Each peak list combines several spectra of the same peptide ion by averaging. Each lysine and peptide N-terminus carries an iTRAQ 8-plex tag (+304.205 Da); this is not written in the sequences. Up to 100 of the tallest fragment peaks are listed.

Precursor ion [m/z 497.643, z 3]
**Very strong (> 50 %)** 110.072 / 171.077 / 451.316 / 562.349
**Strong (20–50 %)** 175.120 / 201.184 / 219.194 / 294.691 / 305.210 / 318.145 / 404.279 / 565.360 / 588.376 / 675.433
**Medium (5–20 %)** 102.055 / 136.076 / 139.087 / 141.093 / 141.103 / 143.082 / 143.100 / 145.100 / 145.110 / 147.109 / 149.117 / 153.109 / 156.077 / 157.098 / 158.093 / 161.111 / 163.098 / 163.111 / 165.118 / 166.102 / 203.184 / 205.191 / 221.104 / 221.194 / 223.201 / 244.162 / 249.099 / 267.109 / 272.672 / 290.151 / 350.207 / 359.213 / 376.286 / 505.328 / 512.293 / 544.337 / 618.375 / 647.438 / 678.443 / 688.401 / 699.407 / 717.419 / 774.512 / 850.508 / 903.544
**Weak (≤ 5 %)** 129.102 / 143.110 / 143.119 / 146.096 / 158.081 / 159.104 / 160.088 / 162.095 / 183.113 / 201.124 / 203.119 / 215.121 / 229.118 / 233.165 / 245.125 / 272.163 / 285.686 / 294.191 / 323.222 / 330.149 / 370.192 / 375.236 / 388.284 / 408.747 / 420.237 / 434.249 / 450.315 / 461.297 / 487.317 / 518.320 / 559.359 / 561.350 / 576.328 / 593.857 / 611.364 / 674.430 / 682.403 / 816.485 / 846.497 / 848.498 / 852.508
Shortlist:
#1 VTGIVEHK [99%]
Chemical formula: C53[13C]14H115N17[15N]2O18
Monoisotopic mass: 1489.9078 Da
Backbone bonds with an ion: 7 of 7
Species: Escherichia coli
Residues whose order the peaks leave open: none
Marked peaks: 102.055 immonium E; 110.072 immonium H; 272.163 int TGI; 294.691 y2++; 305.210 cleaved tag; 350.207 y3-H2O++; 359.213 y3++; 376.286 a1; 404.279 b1; 408.747 y4++; 451.316 y1; 487.317 b2-H2O; 505.328 b2; 562.349 b3; 588.376 y2; 647.438 a4; 675.433 b4; 699.407 y3-H2O; 717.419 y3; 816.485 y4; 903.544 b6

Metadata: Sample from Escherichia coli. Frag. method: HCD.